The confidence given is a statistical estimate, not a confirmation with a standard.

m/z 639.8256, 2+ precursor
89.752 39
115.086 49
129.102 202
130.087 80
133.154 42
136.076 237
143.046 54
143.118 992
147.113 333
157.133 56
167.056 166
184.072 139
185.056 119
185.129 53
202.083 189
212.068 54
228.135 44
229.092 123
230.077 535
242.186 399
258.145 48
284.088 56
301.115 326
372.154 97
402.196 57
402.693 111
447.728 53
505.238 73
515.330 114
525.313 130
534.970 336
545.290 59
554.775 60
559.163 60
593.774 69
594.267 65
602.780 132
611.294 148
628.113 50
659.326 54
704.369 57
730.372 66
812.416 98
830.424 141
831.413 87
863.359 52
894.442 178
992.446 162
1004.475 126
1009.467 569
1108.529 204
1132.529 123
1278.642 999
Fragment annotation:
ion	m/z
y1-H2O	129.102
y1-NH3	130.087
Imm-Y	136.076
a1	143.118
y1	147.113
DN-CO internal	202.083
DN internal	230.077
a2	242.186
y2-NH3	258.145
DNA internal	301.115
y7++	447.728
y8++	505.238
y9++	554.775
b5	704.369
y7	894.442
y8-NH3	992.446
b8	1004.475
y8	1009.467
y9	1108.529
b9	1132.529
prec	1278.642
Potential peptides:
#1 [Carbamidomethyl]-IVDYRDNAQK (prob. 75%)
#2 something unlisted (prob. 25%)
Neutral mass: 1277.637 Da

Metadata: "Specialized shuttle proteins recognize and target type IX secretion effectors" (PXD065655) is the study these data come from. Taxon: Flavobacterium johnsoniae. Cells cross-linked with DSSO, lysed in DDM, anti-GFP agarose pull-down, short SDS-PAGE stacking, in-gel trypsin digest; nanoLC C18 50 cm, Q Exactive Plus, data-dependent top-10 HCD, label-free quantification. Digestion: trypsin. Spectra were acquired on Q Exactive Plus. The software merged each recognised isotope cluster into one peak at charge 1.